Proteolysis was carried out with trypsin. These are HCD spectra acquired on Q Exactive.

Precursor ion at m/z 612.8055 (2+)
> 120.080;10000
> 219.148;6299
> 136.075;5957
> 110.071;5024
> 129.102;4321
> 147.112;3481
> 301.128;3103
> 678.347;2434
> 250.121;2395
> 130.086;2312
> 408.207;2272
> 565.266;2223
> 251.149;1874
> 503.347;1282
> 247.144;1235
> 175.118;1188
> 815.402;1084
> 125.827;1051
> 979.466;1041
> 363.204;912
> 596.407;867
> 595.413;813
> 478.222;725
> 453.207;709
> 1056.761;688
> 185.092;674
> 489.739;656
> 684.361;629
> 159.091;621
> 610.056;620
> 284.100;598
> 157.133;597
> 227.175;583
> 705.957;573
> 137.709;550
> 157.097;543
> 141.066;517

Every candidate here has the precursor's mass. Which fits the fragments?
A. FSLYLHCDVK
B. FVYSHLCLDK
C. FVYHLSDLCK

Candidate C.

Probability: 99%
Peak identities: immonium H at 110.071 | immonium F at 120.080 | y1-H2O at 129.102 | y1-NH3 at 130.086 | immonium Y at 136.075 | y1 at 147.112 | a2 at 219.148 | b2 at 247.144 | y2 at 250.121 | internal-HL at 251.149 | internal-YH at 301.128 | y3 at 363.204 | y7++ at 408.207 | internal-HLSD at 453.207 | y8++ at 489.739 | y5 at 565.266 | y6 at 678.347 | y7 at 815.402